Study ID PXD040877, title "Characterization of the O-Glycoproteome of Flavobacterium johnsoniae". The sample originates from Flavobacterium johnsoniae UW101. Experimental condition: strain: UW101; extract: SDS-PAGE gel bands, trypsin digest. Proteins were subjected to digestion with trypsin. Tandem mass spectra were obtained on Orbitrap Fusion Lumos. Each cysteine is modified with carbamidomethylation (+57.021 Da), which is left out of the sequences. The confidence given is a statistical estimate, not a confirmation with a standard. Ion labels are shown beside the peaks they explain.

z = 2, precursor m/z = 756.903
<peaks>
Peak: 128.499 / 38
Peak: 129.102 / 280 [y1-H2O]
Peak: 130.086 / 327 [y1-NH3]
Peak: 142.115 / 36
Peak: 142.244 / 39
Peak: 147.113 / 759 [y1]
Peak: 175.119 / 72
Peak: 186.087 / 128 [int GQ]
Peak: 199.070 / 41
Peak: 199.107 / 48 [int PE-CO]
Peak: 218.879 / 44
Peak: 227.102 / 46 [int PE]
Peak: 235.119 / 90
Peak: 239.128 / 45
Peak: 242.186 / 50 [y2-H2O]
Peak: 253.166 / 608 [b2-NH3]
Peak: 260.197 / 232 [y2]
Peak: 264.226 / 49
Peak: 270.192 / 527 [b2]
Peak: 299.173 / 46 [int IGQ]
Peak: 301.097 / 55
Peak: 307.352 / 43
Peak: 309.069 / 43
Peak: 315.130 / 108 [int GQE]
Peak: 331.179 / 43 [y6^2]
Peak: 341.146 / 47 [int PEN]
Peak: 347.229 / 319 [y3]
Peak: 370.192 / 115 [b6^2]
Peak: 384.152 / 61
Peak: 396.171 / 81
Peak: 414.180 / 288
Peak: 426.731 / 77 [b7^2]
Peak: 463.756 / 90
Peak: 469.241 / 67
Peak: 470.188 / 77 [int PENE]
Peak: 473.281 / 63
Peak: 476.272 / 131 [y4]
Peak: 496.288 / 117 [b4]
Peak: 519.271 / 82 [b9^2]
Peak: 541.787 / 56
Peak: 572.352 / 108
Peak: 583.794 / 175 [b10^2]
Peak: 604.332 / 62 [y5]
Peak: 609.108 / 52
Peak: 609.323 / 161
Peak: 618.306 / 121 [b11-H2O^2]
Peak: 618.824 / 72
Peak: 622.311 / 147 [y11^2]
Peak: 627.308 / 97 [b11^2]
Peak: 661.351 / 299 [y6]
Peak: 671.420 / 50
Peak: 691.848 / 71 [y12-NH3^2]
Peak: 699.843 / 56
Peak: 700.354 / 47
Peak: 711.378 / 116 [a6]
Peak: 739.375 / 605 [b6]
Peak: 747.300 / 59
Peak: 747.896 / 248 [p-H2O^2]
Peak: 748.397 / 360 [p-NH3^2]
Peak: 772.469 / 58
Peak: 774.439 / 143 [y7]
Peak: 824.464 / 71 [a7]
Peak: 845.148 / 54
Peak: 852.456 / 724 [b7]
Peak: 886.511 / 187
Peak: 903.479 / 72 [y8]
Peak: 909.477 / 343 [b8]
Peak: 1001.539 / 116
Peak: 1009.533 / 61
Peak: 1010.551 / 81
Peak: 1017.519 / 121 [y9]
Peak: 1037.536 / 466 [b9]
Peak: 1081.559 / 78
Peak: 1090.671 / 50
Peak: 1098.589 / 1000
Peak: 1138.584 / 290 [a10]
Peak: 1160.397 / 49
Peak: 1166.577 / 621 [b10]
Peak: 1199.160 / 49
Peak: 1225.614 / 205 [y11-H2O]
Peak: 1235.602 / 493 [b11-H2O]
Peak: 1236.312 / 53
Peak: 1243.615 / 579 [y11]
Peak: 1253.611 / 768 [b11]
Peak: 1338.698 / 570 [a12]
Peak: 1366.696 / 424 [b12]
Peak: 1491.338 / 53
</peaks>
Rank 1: IRPENEIGQESIK
Certainty: 99%
Modified residues: none; Formula: C64H109N19O23; Calculated mass: 1511.7944 Da; Intensity explained: 77%; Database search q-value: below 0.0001; Protein match: Tetratricopeptide repeat protein (Fjoh_4866, A5FA96); Residues: 56-68; Organism: Flavobacterium johnsoniae; Residues the ladder does not order: I1-R2, P3-E4